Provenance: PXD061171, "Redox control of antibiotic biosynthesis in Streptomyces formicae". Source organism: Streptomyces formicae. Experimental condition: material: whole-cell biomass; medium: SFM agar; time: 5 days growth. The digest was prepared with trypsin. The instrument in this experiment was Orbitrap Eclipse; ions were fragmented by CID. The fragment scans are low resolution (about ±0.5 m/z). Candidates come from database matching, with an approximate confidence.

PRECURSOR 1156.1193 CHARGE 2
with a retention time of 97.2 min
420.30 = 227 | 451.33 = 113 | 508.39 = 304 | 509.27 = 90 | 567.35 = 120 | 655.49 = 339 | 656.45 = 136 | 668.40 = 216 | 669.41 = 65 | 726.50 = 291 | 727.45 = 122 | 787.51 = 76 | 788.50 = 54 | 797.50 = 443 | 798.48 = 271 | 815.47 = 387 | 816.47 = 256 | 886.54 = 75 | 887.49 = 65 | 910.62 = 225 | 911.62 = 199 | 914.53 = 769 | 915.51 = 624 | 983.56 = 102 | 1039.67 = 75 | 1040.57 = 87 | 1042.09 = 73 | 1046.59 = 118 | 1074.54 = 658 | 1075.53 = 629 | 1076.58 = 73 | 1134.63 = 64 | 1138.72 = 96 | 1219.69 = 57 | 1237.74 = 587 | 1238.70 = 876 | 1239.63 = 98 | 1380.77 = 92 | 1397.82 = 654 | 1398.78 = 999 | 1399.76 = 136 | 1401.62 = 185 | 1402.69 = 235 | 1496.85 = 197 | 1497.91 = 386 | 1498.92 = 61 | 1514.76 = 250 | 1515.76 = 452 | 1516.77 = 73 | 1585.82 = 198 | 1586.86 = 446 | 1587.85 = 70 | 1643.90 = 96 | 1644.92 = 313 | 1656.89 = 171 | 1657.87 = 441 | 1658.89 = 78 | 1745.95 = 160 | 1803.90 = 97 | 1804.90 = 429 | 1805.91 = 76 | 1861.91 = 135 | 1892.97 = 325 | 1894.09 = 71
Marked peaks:
ion	m/z
y1 +K[+304.2071]	451.33
y2 +G	508.39
y3 +F	655.49
y4 +A	726.50
y5 +A	797.50
y6 +I	910.62
y7 +E	1039.67
y9 +PT	1237.74
y10 +C[+57.0215]	1397.82
y11 +V	1496.85
y12 +F	1643.90
b1 +[+304.2071]-D	420.30
b2 +F	567.35
b3 +T	668.40
b4 +F	815.47
b5 +V	914.53
b6 +C[+57.0215]	1074.54
b9 +PTE	1401.62
b10 +I	1514.76
b11 +A	1585.82
b12 +A	1656.89
b13 +F	1803.90
y9-18	1219.69
y10-17	1380.77
a4	787.51
a5	886.54
a6	1046.59
y2 isotope	509.27
y3 isotope	656.45
b3 isotope	669.41
y4 isotope	727.45
y5 isotope	798.48
b4 isotope	816.47
Match: [+304.2071]-DFTFVC[+57.0215]PTEIAAFGK[+304.2071] (high)
PTMs: a TMTpro tag on the N-terminus, carbamidomethylation on C6 and a TMTpro tag on K15
Formula: C95[13C]14H165N19[15N]4O29S
Mass error: +1.1 ppm
Explained intensity: 50%
Bond coverage: 13 of 14
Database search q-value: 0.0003
Precursor neutral mass: 2310.224 Da
Residues the ladder does not order: P7-T8